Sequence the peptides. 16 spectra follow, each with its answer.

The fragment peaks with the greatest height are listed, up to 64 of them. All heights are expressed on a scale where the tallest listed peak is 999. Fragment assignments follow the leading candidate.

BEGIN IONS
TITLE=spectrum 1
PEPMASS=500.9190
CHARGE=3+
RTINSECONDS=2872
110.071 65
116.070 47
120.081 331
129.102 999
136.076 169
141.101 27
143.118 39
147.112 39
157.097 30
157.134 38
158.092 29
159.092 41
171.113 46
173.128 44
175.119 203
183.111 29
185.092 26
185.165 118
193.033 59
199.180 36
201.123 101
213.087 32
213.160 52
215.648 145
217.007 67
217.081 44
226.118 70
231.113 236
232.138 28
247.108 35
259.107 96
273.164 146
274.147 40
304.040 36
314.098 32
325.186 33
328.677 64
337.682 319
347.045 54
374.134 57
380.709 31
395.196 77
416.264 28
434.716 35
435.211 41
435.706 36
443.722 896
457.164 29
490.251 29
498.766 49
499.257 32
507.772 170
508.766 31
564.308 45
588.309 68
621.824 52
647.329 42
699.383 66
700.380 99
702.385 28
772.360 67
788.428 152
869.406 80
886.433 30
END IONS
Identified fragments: {"175.12": "y1+", "215.65": "y3++", "273.16": "y4++", "337.68": "y5++", "395.20": "y6++", "886.43": "y7+", "443.72": "y7++", "507.77": "y8++", "564.31": "y9++", "621.82": "y10++", "259.11": "b2+", "374.13": "b3+", "158.09": "y1-NH3+", "328.68": "y5-H2O++", "772.36": "y6-NH3+", "869.41": "y7-NH3+", "434.72": "y7-H2O++", "435.21": "y7-NH3++", "498.77": "y8-H2O++", "499.26": "y8-NH3++", "231.11": "a2+", "185.09": "int. PD-CO", "213.09": "int. PD", "120.08": "F immonium"}
Candidate sequences: {"(pyro)-QFDLKPDEDRVR": 0.99}
Modifications: cyclisation to pyroglutamate on the N-terminus
Theoretical neutral mass: 1499.7369 Da
Cleavages seen: 9 of 11
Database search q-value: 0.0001

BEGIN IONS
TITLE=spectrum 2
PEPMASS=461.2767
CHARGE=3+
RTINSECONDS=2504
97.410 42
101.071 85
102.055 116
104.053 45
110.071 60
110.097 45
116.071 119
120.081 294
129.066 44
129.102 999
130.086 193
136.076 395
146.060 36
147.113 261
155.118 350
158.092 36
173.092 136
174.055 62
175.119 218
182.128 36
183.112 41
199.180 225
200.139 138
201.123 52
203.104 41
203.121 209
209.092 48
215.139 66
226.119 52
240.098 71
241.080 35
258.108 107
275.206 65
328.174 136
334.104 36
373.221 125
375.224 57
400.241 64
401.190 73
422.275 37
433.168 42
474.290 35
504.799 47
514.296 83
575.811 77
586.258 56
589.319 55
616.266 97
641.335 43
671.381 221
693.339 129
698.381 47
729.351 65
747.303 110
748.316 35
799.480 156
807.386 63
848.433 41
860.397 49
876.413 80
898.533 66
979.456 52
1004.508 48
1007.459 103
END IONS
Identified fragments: {"175.12": "y1+", "373.22": "y3+", "671.38": "y6+", "799.48": "y7+", "400.24": "y7++", "898.53": "y8+", "158.09": "y1-NH3+", "504.80": "y9-H2O++", "199.18": "a2+", "101.07": "Q immonium", "102.06": "E immonium"}
Candidate sequences: {"LLEQVKGQLPTR": 0.90}
Modifications: none
Theoretical neutral mass: 1380.8089 Da
Cleavages seen: 5 of 11
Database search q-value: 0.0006

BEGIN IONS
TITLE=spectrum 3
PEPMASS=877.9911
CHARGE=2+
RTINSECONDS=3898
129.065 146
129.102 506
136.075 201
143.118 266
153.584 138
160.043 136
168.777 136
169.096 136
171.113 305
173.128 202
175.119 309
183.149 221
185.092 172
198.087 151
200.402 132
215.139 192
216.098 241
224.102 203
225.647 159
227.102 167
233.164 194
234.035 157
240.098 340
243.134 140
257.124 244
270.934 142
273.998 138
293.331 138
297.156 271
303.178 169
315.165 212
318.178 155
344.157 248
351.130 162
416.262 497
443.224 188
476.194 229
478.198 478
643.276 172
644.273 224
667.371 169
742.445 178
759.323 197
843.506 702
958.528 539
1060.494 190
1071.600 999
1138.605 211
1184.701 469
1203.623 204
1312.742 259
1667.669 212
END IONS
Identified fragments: {"175.12": "y1+", "303.18": "y2+", "416.26": "y3+", "742.45": "y6+", "843.51": "y7+", "958.53": "y8+", "1071.60": "y9+", "1184.70": "y10+", "1312.74": "y11+", "315.17": "b3+", "443.22": "b4+", "169.10": "b2-H2O+", "297.16": "b3-H2O+", "344.16": "int. SQQ"}
Candidate sequences: {"VSQQQLLDTNLVLQR": 0.99}
Modifications: none
Theoretical neutral mass: 1753.9686 Da
Cleavages seen: 10 of 14
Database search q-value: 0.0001

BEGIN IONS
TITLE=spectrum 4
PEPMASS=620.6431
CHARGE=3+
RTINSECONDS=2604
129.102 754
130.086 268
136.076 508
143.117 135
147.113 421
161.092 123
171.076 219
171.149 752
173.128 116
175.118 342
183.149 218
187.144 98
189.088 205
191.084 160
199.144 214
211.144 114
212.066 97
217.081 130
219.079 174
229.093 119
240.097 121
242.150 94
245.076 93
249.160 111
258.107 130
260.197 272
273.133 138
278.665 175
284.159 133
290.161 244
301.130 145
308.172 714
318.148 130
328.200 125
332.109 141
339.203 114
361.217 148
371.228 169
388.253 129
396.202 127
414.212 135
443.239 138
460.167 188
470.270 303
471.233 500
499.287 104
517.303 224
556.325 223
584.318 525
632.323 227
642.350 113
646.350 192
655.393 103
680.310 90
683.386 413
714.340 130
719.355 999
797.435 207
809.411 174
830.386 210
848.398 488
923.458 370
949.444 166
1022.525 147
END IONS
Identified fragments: {"147.11": "y1+", "260.20": "y2+", "388.25": "y3+", "517.30": "y4+", "632.32": "y5+", "719.36": "y6+", "848.40": "y7+", "949.44": "y8+", "308.17": "b3+", "471.23": "b4+", "584.32": "b5+", "683.39": "b6+", "797.44": "b7+", "129.10": "y1-H2O+", "130.09": "y1-NH3+", "371.23": "y3-NH3+", "499.29": "y4-H2O+", "830.39": "y7-H2O+", "290.16": "b3-H2O+", "143.12": "a2+", "443.24": "a4+", "556.33": "a5+", "655.39": "a6+", "189.09": "int. ES-CO", "217.08": "int. ES", "229.09": "int. NN", "240.10": "int. EQ-H2O", "242.15": "int. QL", "245.08": "int. DE", "258.11": "int. EQ", "273.13": "int. HY-CO", "301.13": "int. HY", "332.11": "int. ESD", "414.21": "int. LHY", "460.17": "int. SDEQ", "136.08": "Y immonium"}
Candidate sequences: {"GLHYLVNNTESDEQLK": 0.99}
Modifications: none
Theoretical neutral mass: 1858.9061 Da
Cleavages seen: 13 of 15
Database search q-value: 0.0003

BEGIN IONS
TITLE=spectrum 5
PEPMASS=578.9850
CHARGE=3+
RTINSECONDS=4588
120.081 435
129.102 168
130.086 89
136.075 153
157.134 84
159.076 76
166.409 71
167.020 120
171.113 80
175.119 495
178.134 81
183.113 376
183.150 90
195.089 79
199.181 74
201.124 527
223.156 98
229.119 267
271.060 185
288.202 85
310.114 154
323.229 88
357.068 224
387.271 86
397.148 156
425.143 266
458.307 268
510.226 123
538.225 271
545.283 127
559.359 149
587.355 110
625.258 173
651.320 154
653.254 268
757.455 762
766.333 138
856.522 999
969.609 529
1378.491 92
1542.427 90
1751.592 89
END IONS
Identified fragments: {"175.12": "y1+", "387.27": "y3+", "458.31": "y4+", "587.36": "y5+", "757.46": "y7+", "856.52": "y8+", "969.61": "y9+", "229.12": "b2+", "766.33": "b7+", "201.12": "a2+", "171.11": "int. GL", "195.09": "int. GH", "310.11": "int. DGH", "425.14": "int. DDGH"}
Candidate sequences: {"LDLDDGHIVGLEALVR": 0.99}
Modifications: none
Theoretical neutral mass: 1733.9312 Da
Cleavages seen: 8 of 15
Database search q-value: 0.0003

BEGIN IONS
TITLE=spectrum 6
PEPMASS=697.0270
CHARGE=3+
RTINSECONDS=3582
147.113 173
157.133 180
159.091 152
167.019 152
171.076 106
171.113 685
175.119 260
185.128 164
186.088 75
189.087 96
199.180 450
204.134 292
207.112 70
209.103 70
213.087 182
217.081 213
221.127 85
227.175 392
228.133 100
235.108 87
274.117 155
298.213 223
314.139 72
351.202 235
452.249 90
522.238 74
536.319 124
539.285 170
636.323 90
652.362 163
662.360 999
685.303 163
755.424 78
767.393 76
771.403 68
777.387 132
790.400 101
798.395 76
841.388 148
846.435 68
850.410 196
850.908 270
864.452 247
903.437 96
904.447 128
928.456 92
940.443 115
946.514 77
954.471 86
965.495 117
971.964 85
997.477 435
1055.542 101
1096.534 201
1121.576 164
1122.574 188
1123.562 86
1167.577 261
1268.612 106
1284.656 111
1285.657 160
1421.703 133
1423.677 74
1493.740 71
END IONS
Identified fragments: {"147.11": "y1+", "204.13": "y2+", "351.20": "y3+", "452.25": "y4+", "539.29": "y5+", "652.36": "y6+", "767.39": "y7+", "864.45": "y8+", "965.50": "y9+", "1121.58": "y11+", "1284.66": "y12+", "1421.70": "y13+", "846.44": "y16++", "903.44": "y18++", "171.11": "b2+", "186.09": "int. GGA", "228.13": "int. LGG", "1122.57": "y11+ 13C", "1285.66": "y12+ 13C"}
Candidate sequences: {"VALGGAQAHYGVTPDLSTFGK": 0.99}
Modifications: none
Theoretical neutral mass: 2088.0640 Da
Cleavages seen: 15 of 20
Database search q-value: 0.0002

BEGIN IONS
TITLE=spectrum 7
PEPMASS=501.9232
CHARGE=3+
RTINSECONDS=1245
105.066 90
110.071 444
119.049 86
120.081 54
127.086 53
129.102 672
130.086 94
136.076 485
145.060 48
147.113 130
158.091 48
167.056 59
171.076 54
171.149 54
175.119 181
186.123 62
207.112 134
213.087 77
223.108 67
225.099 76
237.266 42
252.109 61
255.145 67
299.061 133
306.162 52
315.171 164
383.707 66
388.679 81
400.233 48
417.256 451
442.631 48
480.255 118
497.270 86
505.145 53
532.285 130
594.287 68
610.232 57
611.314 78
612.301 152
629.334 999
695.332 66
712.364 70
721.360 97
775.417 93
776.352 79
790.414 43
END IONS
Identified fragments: {"175.12": "y1+", "417.26": "y4+", "532.29": "y5+", "186.12": "b2+", "629.33": "b6+", "315.17": "b6++", "776.35": "b7+", "388.68": "b7++", "158.09": "y1-NH3+", "400.23": "y4-NH3+", "497.27": "b5-H2O+", "611.31": "b6-H2O+", "612.30": "b6-NH3+", "306.16": "b6-H2O++", "712.36": "b7-CH4SO+", "213.09": "int. PD"}
Candidate sequences: {"KGDLTNM(ox)VPDGKGR": 0.90}
Modifications: oxidation on M7
Theoretical neutral mass: 1502.7511 Da
Cleavages seen: 6 of 13
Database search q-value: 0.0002

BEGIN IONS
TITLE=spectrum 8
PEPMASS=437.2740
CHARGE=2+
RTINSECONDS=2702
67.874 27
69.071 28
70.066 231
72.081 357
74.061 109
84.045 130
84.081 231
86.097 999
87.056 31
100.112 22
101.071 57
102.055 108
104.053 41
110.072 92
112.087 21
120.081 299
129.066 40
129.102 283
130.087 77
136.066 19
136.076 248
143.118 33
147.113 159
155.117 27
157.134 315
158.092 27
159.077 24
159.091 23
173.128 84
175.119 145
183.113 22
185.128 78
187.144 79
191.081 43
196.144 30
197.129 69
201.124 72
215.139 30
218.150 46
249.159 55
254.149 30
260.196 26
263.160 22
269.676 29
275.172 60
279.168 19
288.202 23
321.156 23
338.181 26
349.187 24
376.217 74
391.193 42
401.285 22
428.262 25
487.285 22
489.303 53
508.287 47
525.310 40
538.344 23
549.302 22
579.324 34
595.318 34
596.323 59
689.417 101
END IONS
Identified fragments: {"147.11": "y1+", "218.15": "y2+", "275.17": "y3+", "376.22": "y4+", "489.30": "y5+", "689.42": "y7+", "185.13": "b2+", "129.10": "y1-H2O+", "130.09": "y1-NH3+", "201.12": "y2-NH3+", "254.15": "b3-H2O+", "157.13": "a2+", "74.06": "T immonium", "84.08": "K-NH3 immonium", "86.10": "L/I immonium"}
Candidate sequences: {"ALSLLTGAK": 0.99}
Modifications: none
Theoretical neutral mass: 872.5331 Da
Cleavages seen: 6 of 8
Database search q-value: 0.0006

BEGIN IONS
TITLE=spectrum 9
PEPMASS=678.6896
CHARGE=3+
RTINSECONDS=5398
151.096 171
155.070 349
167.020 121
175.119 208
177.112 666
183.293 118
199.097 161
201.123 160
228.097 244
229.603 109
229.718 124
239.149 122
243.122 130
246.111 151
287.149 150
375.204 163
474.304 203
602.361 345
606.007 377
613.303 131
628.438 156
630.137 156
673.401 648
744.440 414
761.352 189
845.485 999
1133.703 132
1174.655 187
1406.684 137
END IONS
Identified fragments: {"175.12": "y1+", "474.30": "y4+", "602.36": "y5+", "673.40": "y6+", "744.44": "y7+", "845.49": "y8+", "1174.66": "y11+", "246.11": "b3+", "761.35": "b8+", "228.10": "b3-H2O+", "201.12": "int. SL"}
Candidate sequences: {"TGSLGDVMVESITAAQTVVR": 0.90}
Modifications: none
Theoretical neutral mass: 2033.0463 Da
Cleavages seen: 9 of 19
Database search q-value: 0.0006

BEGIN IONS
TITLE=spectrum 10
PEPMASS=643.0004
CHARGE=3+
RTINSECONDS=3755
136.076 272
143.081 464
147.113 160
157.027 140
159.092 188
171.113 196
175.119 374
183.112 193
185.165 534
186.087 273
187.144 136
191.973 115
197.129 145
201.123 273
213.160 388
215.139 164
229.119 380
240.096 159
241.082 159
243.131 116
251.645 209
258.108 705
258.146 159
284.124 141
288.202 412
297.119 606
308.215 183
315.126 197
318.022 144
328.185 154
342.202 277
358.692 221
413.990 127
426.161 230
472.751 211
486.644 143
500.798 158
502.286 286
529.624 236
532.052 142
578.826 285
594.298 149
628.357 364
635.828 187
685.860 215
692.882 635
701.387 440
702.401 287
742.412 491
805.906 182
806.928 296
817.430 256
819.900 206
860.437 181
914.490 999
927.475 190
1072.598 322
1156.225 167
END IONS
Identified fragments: {"175.12": "y1+", "502.29": "y4+", "251.65": "y4++", "358.69": "y6++", "472.75": "y8++", "578.83": "y10++", "628.36": "y11++", "692.88": "y12++", "742.41": "y13++", "806.93": "y14++", "315.13": "b3+", "243.13": "y4-NH3++", "927.48": "y8-NH3+", "297.12": "b3-H2O+", "426.16": "b4-H2O+", "328.19": "int. VEV", "342.20": "int. EVL"}
Candidate sequences: {"EGQEVEVLVLDVDNRGR": 0.95}
Modifications: none
Theoretical neutral mass: 1925.9807 Da
Cleavages seen: 9 of 16
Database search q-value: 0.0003

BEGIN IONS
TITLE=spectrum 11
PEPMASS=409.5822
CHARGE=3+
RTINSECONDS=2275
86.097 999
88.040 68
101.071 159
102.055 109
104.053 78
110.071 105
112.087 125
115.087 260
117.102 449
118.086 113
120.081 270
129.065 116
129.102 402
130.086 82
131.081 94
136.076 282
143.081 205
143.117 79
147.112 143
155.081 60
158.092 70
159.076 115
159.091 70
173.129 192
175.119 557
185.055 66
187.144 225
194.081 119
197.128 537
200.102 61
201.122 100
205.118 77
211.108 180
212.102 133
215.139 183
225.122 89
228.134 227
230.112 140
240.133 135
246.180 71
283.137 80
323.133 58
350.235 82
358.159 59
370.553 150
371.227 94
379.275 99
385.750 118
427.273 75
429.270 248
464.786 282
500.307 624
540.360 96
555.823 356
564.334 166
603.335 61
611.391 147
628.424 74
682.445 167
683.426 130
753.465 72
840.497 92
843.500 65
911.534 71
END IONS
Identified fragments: {"175.12": "y1+", "628.42": "y5+", "350.24": "y6++", "385.75": "y7++", "429.27": "y8++", "464.79": "y9++", "500.31": "y10++", "564.33": "y11++", "228.13": "b2+", "158.09": "y1-NH3+", "427.27": "y3-NH3+", "540.36": "y4-NH3+", "611.39": "y5-NH3+", "753.47": "y7-NH3+", "840.50": "y8-NH3+", "911.53": "y9-NH3+", "555.82": "y11-NH3++", "211.11": "b2-NH3+", "115.09": "int. AA-CO", "131.08": "int. AS-CO", "143.08": "int. AA", "159.08": "int. AS", "200.10": "int. QA", "212.10": "int. AAS-H2O", "230.11": "int. AAS", "86.10": "L/I immonium", "101.07": "Q immonium", "112.09": "R-NH3 immonium"}
Candidate sequences: {"VQAASAAALLRR": 0.99}
Modifications: none
Theoretical neutral mass: 1225.7255 Da
Cleavages seen: 8 of 11
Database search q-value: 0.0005

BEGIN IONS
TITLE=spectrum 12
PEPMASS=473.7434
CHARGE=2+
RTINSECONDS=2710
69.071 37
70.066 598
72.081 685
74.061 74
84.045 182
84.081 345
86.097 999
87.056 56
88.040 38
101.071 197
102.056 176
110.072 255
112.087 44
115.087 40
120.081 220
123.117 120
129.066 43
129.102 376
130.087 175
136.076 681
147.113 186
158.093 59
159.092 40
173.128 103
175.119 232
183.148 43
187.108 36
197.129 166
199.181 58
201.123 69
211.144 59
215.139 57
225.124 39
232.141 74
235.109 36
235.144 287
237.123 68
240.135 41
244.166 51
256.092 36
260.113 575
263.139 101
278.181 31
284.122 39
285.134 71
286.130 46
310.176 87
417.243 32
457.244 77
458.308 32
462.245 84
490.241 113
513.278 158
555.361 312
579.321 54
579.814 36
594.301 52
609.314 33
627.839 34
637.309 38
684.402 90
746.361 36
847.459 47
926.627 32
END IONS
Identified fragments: {"147.11": "y1+", "310.18": "y2+", "457.24": "y3+", "594.30": "y4+", "225.12": "b2+", "490.24": "b4+", "637.31": "b5+", "129.10": "y1-H2O+", "130.09": "y1-NH3+", "84.05": "a1+", "197.13": "a2+", "462.25": "a4+", "609.31": "a5+", "84.08": "K-NH3 immonium", "86.10": "L/I immonium", "101.07": "Q immonium", "110.07": "H immonium", "120.08": "F immonium", "136.08": "Y immonium"}
Candidate sequences: {"(pyro)-QLQHFYK": 0.99}
Modifications: cyclisation to pyroglutamate on the N-terminus
Theoretical neutral mass: 945.4709 Da
Cleavages seen: 5 of 6
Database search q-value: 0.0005

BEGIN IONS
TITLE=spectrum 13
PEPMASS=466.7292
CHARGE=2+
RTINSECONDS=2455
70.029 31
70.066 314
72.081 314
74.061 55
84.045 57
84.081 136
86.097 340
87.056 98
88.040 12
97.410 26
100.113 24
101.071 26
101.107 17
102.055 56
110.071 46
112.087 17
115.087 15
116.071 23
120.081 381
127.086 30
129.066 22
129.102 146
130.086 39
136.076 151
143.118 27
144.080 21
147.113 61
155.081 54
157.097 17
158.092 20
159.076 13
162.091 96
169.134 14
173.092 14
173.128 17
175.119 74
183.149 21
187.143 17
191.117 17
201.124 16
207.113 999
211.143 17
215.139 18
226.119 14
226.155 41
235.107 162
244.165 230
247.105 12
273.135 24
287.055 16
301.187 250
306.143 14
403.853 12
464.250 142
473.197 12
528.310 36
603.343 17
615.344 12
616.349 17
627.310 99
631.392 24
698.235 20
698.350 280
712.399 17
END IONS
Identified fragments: {"147.11": "y1+", "244.17": "y2+", "301.19": "y3+", "464.25": "y4+", "627.31": "y5+", "698.35": "y6+", "235.11": "b2+", "306.14": "b3+", "129.10": "y1-H2O+", "130.09": "y1-NH3+", "226.16": "y2-H2O+", "207.11": "a2+", "127.09": "int. GP-CO", "155.08": "int. GP", "70.07": "P immonium", "84.08": "K-NH3 immonium", "101.11": "K immonium", "120.08": "F immonium", "136.08": "Y immonium"}
Candidate sequences: {"SFAYYGPK": 0.99}
Modifications: none
Theoretical neutral mass: 931.4440 Da
Cleavages seen: 6 of 7
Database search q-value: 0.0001

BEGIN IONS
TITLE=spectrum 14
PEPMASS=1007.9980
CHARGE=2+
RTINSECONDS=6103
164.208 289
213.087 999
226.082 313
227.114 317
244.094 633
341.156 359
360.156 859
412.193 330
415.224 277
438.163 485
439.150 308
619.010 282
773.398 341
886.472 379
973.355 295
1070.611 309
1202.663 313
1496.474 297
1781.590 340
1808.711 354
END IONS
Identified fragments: {"227.11": "y2+", "341.16": "y3+", "412.19": "y4+", "773.40": "y7+", "886.47": "y8+", "1070.61": "y10+", "244.09": "b2+", "226.08": "b2-H2O+", "438.16": "b4-H2O+", "439.15": "b4-NH3+", "213.09": "int. PD", "360.16": "int. PDF"}
Candidate sequences: {"ENPDFVNEALLTFLANHA": 0.90}
Modifications: none
Theoretical neutral mass: 2013.9796 Da
Cleavages seen: 7 of 17
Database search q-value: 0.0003

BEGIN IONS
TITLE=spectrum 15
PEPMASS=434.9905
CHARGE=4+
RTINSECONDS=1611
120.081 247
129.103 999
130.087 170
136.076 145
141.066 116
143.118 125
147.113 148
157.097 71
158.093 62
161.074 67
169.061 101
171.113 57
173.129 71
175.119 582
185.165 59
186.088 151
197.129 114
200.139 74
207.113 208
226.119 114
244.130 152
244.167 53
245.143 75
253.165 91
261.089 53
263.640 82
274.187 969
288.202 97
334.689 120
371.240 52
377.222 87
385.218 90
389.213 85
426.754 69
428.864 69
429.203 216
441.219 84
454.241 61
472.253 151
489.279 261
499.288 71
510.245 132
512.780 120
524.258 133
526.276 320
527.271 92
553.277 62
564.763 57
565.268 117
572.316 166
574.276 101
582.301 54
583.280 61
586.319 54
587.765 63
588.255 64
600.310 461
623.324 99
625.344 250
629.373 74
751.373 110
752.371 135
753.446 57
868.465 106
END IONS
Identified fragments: {"175.12": "y1+", "274.19": "y2+", "389.21": "y3+", "526.28": "y4+", "263.64": "y4++", "625.34": "y5+", "753.45": "y6+", "377.22": "y6++", "868.47": "y7+", "512.78": "y9++", "385.22": "b3+", "472.25": "b4+", "600.31": "b5+", "158.09": "y1-NH3+", "253.17": "b2-NH3+", "454.24": "b4-H2O+", "582.30": "b5-H2O+", "583.28": "b5-NH3+", "572.32": "a5+"}
Candidate sequences: {"LRDSQLGVDKVHDVR": 0.99}
Modifications: none
Theoretical neutral mass: 1735.9329 Da
Cleavages seen: 11 of 14
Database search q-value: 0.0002

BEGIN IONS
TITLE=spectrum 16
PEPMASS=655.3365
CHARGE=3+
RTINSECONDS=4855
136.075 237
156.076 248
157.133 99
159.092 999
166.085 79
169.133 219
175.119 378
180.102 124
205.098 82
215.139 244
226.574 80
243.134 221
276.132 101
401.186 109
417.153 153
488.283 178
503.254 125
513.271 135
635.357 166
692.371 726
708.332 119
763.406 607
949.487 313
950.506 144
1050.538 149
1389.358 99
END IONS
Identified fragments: {"175.12": "y1+", "488.28": "y4+", "635.36": "y5+", "692.37": "y6+", "763.41": "y7+", "949.49": "y8+", "1050.54": "y9+", "243.13": "b2+", "503.25": "b4+", "215.14": "a2+", "205.10": "int. GF", "276.13": "int. AGF", "159.09": "W immonium"}
Candidate sequences: {"LELM(ox)PVSQTWAGFAIER": 0.99}
Modifications: oxidation on M4
Theoretical neutral mass: 1962.9873 Da
Cleavages seen: 9 of 16
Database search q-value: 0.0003

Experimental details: Proteolytic enzyme: trypsin. Fragmentation was carried out by HCD, with Q Exactive as the instrument.